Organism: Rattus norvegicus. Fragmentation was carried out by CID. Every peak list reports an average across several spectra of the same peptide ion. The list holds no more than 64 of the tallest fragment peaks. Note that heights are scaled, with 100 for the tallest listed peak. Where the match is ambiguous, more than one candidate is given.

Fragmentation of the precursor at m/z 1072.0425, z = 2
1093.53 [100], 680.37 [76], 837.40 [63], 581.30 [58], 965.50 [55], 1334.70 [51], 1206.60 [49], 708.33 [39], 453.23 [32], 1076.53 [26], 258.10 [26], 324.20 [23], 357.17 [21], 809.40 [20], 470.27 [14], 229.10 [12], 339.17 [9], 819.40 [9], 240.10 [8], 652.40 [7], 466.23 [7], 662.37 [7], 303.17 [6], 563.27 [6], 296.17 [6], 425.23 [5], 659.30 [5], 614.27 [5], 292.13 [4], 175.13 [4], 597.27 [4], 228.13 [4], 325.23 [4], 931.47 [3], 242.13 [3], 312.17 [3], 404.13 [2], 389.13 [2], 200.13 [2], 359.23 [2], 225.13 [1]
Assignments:
303.17: y2
466.23: y3
708.33: y5
837.40: y6
965.50: y7
1093.53: y8
1206.60: y9
1334.70: y10
324.20: b3
453.23: b4
581.30: b5
680.37: b6
809.40: b7
819.40: y6-H2O
1076.53: y8-NH3
563.27: b5-H2O
662.37: b6-H2O
425.23: a4
228.13: QV internal
292.13: YQ internal
470.27: LVEQ internal
Candidate: Q[Gln->pyro-Glu]LVEQVEQIQKEQNYQR
Certainty: 0.99
Molecular formula: C92H147N27O32; Monoisotopic mass: 2142.0705 Da; Intensity explained: 84%; Cleavages seen: 12 of 16; Protein match: Transmembrane emp24 domain-containing protein 9 (Tmed9, Q5I0E7); Location: 170-186; Species: Rattus norvegicus